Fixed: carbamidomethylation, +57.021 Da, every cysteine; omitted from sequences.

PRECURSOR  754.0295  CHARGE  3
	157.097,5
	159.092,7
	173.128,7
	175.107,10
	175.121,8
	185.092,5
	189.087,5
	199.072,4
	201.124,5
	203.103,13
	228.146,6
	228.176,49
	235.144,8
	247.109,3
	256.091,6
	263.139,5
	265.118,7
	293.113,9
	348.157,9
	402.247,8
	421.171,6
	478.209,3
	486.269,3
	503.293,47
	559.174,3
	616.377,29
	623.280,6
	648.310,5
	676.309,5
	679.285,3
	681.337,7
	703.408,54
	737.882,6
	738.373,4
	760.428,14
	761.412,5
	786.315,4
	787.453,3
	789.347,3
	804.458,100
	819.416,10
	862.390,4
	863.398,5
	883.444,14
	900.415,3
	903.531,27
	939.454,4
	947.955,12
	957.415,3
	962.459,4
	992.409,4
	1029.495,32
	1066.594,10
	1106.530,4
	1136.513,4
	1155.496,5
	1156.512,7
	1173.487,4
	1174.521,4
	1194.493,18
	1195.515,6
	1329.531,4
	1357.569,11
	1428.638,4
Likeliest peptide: TTYEQYLGSEYVTSITNLR with a sodium ion in place of a proton (+21.982 Da); the site is not settled
Probability: 90%
Protein match: Lactotransferrin (LTF, O77811)
Marked peaks: 173.128 (int VT-CO) | 175.107 (a2) | 175.121 (y1) | 185.092 (b2-H2O) | 189.087 (int TS) | 201.124 (int VT) | 203.103 (b2) | 235.144 (int YV-CO) | 247.109 (int TY-H2O) | 263.139 (int YV) | 265.118 (int TY) | 293.113 (int YE) | 348.157 (b3-H2O) | 402.247 (y3) | 421.171 (int YEQ) | 486.269 (y4-NH3) | 503.293 (y4) | 616.377 (y5) | 681.337 (y12++) | 703.408 (y6) | 737.882 (y13++) | 804.458 (y7) | 819.416 (y14++) | 883.444 (y15++) | 903.531 (y8) | 939.454 (y16-NH3++) | 947.955 (y16++) | 1029.495 (y17++) | 1066.594 (y9) | 1194.493 (b10) | 1357.569 (b11)

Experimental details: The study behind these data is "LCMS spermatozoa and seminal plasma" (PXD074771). The analysed material came from Equus caballus. For digestion, trypsin was used. Acquisition: HCD on Q Exactive HF.